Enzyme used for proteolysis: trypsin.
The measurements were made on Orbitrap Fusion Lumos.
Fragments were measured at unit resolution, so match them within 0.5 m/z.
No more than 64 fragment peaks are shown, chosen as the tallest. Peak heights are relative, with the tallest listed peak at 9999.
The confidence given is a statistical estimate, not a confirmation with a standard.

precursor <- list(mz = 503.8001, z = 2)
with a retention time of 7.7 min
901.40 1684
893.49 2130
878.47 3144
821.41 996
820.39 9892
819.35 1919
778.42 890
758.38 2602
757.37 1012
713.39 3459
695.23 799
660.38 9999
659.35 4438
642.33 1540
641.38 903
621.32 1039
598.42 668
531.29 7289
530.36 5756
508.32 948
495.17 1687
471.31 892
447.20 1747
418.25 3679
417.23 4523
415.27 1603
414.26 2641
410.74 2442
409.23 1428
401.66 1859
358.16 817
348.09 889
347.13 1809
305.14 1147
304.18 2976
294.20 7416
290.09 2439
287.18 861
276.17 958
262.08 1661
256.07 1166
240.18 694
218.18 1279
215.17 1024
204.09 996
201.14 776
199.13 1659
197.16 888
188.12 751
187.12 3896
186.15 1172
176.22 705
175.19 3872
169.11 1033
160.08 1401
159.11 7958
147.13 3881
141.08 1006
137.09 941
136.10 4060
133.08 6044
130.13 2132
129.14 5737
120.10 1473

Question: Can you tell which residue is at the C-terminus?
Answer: Residue: lysine (K).

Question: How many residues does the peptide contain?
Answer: A total of 9 residues.

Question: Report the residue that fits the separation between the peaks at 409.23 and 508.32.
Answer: The residue mass of valine (V) is 99.07, which matches the gap of 99.09.

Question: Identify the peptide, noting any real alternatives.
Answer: KGSILVDFK
Reliability: 0.99

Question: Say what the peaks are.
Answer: imm(F) (120.10); y1-H2O (129.14); y1 (147.13); b2-NH3 (169.11); b2 (186.15); b3-NH3 (256.07); y2-H2O (276.17); y2 (294.20); y3 (409.23); y4 (508.32); b6 (598.42); y5 (621.32); b7-H2O (695.23); b7 (713.39); y8 (878.47)